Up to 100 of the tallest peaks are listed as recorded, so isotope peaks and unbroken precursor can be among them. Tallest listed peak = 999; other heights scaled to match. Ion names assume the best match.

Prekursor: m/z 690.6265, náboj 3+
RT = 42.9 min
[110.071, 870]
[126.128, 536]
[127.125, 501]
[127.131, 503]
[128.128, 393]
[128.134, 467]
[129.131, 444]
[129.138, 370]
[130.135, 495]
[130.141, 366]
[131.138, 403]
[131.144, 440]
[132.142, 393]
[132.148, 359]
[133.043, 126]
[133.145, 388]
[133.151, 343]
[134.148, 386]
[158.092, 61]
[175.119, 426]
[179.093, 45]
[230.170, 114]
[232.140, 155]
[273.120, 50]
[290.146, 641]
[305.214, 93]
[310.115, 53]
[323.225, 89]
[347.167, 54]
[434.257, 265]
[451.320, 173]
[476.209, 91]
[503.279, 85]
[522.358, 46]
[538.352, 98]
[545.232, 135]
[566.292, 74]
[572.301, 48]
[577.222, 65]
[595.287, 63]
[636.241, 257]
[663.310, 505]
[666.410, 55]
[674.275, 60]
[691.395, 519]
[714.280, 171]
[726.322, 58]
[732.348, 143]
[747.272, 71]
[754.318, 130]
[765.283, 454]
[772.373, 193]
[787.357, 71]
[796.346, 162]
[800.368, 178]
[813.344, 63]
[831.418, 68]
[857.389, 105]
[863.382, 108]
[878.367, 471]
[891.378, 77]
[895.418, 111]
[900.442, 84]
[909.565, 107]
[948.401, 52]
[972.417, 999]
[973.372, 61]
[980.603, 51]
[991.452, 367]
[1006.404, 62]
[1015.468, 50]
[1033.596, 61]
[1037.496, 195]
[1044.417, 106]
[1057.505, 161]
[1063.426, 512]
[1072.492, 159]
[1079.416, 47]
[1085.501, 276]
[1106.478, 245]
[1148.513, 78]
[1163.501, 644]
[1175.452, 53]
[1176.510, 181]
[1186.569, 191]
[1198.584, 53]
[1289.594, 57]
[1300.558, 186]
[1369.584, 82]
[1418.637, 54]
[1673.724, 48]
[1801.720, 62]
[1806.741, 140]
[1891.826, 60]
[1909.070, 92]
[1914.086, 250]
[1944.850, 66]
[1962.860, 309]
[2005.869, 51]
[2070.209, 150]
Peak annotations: [(110.071, "imm H"), (126.128, "reporter ion"), (663.310, "b4-H2O"), (127.131, "reporter ion"), (127.125, "reporter ion"), (130.135, "reporter ion"), (128.134, "reporter ion"), (129.131, "reporter ion"), (131.144, "reporter ion"), (175.119, "y1"), (131.138, "reporter ion"), (128.128, "reporter ion"), (132.142, "reporter ion"), (133.145, "reporter ion"), (134.148, "reporter ion"), (129.138, "reporter ion"), (130.141, "reporter ion"), (132.148, "reporter ion"), (133.151, "reporter ion"), (714.280, "y6"), (796.346, "b5"), (232.140, "y2"), (732.348, "b5-CH4SO"), (133.043, "imm C(cam)"), (895.418, "b6"), (1044.417, "y9"), (305.214, "whole tag"), (566.292, "b3"), (831.418, "b6-CH4SO"), (577.222, "y5"), (813.344, "y7"), (973.372, "y8"), (158.092, "y1-NH3"), (347.167, "y3"), (1175.452, "y10")]
Suggested sequence: [TMTpro]-M[Oxidation]GGDDVMAC[Carbamidomethyl]VHDDN[Deamidated]GR - 99%
Calculated mass: 2068.8573 Da | Precursor error: +0.2 ppm | Share of listed intensity explained: 48% | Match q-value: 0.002 | Precursor neutral mass: 2068.858 Da | Order not fixed by the main ion series: M1-G3

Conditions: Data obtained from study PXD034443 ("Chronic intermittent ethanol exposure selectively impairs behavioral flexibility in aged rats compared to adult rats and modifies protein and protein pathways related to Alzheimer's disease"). Origin (species): Rattus norvegicus. The sample: material: hippocampus; time: young adult (8 weeks old at start); tmt mix: ethanol gavage and water gavage rats; fraction: 1. Proteins were digested with trypsin. Mass spectrometer used: Q Exactive HF.